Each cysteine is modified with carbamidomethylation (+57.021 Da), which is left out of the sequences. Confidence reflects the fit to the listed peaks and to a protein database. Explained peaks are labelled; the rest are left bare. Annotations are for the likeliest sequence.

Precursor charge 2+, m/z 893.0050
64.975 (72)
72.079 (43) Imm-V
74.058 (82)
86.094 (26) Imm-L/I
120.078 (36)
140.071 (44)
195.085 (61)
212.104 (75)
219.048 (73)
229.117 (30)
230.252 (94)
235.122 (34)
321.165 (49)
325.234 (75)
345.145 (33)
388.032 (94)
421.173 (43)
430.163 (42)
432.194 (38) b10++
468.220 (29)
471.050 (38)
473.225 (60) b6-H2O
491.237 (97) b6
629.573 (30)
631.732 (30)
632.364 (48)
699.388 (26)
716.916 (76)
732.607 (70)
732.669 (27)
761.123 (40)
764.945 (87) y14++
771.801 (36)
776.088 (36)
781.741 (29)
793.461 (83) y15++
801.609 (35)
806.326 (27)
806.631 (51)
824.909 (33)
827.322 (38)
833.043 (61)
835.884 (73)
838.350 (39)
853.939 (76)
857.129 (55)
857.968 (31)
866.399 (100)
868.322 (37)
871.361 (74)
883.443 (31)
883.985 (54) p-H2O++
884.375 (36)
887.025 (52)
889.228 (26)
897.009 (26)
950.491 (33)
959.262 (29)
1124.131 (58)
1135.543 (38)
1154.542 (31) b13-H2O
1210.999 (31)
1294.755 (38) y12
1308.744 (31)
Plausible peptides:
1) AGAGPHGEEGVPLLIVLR - toss-up
Neutral mass: 1783.995 Da

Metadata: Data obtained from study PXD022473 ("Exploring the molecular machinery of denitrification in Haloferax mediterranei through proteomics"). Biological source: Haloferax mediterranei ATCC 33500. Recorded for this sample: strain: R-4 (ATCC 33500); material: membrane fraction (detergent micelles); genotype: wild type; treatment: anaerobic with 50 mM nitrate (denitrifying); time: 6 days anaerobic incubation; medium: 20% salt water with 0.5% yeast extract; extract: Triton X-100 solubilised membrane proteins; method: reversed-phase peptide LC, positive ESI QTOF, Auto MS/MS. Peptides were generated by digestion with trypsin. Ions fragmented via CID.